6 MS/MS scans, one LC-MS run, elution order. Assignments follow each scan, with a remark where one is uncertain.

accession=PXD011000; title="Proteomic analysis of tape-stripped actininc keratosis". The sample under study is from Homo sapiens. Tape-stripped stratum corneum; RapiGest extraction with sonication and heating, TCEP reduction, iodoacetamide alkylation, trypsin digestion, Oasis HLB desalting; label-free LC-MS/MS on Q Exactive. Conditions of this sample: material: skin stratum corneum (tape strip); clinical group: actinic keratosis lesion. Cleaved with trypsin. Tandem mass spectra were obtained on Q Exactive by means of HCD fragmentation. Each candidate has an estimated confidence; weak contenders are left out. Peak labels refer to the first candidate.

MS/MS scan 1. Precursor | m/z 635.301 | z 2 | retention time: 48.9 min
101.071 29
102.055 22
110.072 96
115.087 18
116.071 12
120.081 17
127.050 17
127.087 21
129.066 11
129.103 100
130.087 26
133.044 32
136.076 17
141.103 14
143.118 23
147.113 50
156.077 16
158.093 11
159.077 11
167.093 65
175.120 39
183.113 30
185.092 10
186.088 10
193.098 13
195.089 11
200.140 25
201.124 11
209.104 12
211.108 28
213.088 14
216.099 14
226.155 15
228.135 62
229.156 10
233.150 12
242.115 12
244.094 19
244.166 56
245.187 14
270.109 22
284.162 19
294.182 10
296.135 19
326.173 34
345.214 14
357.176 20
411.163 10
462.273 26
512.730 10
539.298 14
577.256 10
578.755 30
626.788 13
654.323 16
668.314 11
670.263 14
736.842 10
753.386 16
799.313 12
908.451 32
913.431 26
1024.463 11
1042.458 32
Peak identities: {"129.103": "y1-H2O", "110.072": "H immonium", "228.135": "b2", "244.166": "y2", "147.113": "y1", "133.044": "C(cam) immonium", "1042.458": "y8", "578.755": "y9²⁺", "211.108": "b2-NH3", "130.087": "y1-NH3", "913.431": "y7", "200.140": "a2", "102.055": "E immonium", "357.176": "b3", "654.323": "y5", "753.386": "y6", "226.155": "y2-H2O", "345.214": "y3", "539.298": "y4", "626.788": "precursor-NH3²⁺", "1024.463": "y8-H2O", "512.730": "y8-H2O²⁺", "411.163": "int(DH[Carbamidomethyl]T)"}
Call: LNEC[Carbamidomethyl]VDH[Carbamidomethyl]TPK
Probability correct: 75%

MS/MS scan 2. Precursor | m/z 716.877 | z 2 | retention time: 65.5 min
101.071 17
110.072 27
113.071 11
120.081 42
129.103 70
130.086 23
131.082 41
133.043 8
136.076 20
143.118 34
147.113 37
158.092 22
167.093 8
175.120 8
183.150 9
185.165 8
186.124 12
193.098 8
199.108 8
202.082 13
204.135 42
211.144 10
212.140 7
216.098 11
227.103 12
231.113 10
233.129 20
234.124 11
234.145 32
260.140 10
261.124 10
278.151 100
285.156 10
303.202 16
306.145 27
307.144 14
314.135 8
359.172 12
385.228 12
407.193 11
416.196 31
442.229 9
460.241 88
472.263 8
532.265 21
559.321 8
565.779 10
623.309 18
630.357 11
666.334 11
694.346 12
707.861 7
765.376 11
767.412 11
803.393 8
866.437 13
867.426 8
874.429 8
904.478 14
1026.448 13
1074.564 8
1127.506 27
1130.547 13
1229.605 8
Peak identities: {"129.103": "y1-H2O", "204.135": "y2", "120.081": "F immonium", "147.113": "y1", "416.196": "b4", "110.072": "H immonium", "130.086": "y1-NH3", "101.071": "Q immonium", "303.202": "y3", "904.478": "y9", "1130.547": "b11", "359.172": "b3", "186.124": "y2-H2O", "666.334": "b6", "630.357": "y7", "767.412": "y8", "285.156": "int(GQV)", "231.113": "b2", "565.779": "b11²⁺", "1074.564": "y11", "803.393": "b7", "1229.605": "b12", "874.429": "b8", "559.321": "y6", "707.861": "precursor-H2O²⁺"}
Call: [Delta:H(2)C(2)]-FGQGIHHAAGQVGK
Probability correct: 85%
Theoretical neutral mass: 1431.7371 Da; Cleavages seen: 10 of 13; Order not shown by the fragments: F1-G2, A9-Q11

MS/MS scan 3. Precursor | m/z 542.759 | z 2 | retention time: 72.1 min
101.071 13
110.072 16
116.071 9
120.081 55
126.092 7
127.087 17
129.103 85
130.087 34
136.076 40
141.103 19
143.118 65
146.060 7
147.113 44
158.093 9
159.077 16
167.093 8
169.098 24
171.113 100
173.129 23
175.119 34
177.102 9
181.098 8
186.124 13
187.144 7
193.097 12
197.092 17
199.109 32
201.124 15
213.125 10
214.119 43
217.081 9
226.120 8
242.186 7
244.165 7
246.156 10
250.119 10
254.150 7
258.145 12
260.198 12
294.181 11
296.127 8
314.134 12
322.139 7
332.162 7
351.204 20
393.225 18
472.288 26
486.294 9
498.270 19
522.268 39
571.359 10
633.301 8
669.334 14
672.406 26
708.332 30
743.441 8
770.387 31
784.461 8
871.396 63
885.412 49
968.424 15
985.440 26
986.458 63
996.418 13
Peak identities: {"871.396": "y6", "120.081": "F immonium", "214.119": "b2", "136.076": "Y immonium", "522.268": "y4", "175.119": "y1", "708.332": "y5", "985.440": "y7", "393.225": "y3", "197.092": "b2-NH3", "186.124": "a2", "246.156": "y2", "158.093": "y1-NH3"}
Call: VNYE[Carbamidomethyl]EFAR
Probability correct: 75%

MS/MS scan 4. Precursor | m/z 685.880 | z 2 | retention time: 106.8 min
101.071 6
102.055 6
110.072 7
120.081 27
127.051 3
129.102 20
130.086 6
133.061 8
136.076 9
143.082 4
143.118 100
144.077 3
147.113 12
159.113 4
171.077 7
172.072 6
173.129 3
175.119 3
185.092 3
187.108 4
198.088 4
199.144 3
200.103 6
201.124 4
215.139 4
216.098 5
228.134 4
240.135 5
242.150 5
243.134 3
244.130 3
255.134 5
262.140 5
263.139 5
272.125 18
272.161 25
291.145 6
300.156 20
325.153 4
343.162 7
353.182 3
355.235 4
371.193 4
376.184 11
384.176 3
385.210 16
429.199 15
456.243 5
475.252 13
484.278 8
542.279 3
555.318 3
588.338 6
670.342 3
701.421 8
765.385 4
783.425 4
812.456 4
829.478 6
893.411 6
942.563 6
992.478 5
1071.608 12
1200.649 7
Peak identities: {"143.118": "a1", "272.161": "a2", "129.102": "y1-H2O", "300.156": "b2", "429.199": "b3", "475.252": "y4", "1071.608": "y9", "147.113": "y1", "376.184": "y3", "484.278": "int(ELQL)", "701.421": "y6", "1200.649": "y10", "130.086": "y1-NH3", "588.338": "y5", "942.563": "y8", "101.071": "Q immonium", "102.055": "E immonium", "829.478": "y7", "262.140": "y2", "242.150": "int(LQ)", "812.456": "y7-NH3", "215.139": "int(EL-CO)", "371.193": "int(ELQ)", "355.235": "int(LQL)", "783.425": "b6", "542.279": "b4", "670.342": "b5", "353.182": "int(ELQ-H2O)", "244.130": "y2-H2O", "243.134": "int(EL)"}
Call: [Carbamidomethyl]-IEELQLIVNDK
Probability correct: 85%
Theoretical neutral mass: 1369.7453 Da; Cleavages seen: 10 of 10; Order not shown by the fragments: none

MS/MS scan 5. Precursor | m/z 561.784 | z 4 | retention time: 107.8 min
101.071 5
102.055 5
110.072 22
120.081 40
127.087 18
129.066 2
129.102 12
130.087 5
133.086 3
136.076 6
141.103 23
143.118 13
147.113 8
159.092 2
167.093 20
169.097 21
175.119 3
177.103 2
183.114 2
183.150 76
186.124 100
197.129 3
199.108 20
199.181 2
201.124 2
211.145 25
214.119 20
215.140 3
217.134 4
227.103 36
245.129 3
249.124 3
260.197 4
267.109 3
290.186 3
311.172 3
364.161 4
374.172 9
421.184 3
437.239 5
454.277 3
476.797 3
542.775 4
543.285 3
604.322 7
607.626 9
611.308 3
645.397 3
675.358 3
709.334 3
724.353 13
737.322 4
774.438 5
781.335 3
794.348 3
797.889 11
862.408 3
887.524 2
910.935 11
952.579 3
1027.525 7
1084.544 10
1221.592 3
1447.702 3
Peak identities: {"186.124": "a2", "183.150": "int(PL-CO)", "120.081": "F immonium", "227.103": "int(PE)", "211.145": "int(PL)", "110.072": "H immonium", "199.108": "int(PE-CO)", "214.119": "b2", "724.353": "y11²⁺", "129.102": "y1-H2O", "910.935": "y14²⁺", "797.889": "y12²⁺", "1084.544": "y8", "374.172": "int(PEF)", "607.626": "y14³⁺", "147.113": "y1", "102.055": "E immonium", "130.087": "y1-NH3", "101.071": "Q immonium", "437.239": "int(PLPE)", "364.161": "int(PEH)", "542.775": "y8²⁺", "260.197": "y2", "217.134": "int(FP-CO)", "737.322": "int(PEFPEH)", "1447.702": "y11", "267.109": "int(EH)", "311.172": "b3", "611.308": "y9²⁺", "197.129": "int(VP)", "862.408": "y13²⁺", "245.129": "int(FP)", "454.277": "y3", "1221.592": "y9"}
Call: NVPLPEFPEHPFQEEH[Carbamidomethyl]LK
Probability correct: 70%

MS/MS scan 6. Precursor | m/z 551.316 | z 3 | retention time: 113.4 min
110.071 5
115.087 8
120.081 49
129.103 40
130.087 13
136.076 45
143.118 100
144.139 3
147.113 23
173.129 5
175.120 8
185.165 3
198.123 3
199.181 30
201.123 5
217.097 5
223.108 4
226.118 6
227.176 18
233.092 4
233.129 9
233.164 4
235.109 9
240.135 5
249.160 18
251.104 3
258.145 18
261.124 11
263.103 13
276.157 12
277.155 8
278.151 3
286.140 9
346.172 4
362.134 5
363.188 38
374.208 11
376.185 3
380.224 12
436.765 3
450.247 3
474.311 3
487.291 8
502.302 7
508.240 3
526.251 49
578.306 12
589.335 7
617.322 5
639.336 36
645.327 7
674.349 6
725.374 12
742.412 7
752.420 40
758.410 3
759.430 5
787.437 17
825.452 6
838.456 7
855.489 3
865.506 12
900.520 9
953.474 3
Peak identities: {"143.118": "a1", "526.251": "y4", "136.076": "Y immonium", "752.420": "y6", "129.103": "y1-H2O", "363.188": "y3", "639.336": "y5", "199.181": "int(LL-CO)", "147.113": "y1", "227.176": "int(LL)", "258.145": "a2", "249.160": "int(YL-CO)", "787.437": "b6", "130.087": "y1-NH3", "865.506": "y7", "276.157": "y2", "261.124": "int(PY)", "374.208": "int(PYL)", "286.140": "b2", "900.520": "b7", "233.129": "int(PY-CO)", "277.155": "int(YL)", "487.291": "int(PYLL)", "502.302": "int(KPYL)", "674.349": "b5", "233.092": "int(YS-H2O)", "223.108": "int(YS-CO)", "251.104": "int(YS)", "508.240": "y4-H2O"}
Call: [Carbamidomethyl]-IDKPYLLLIYSEK
Probability correct: 65%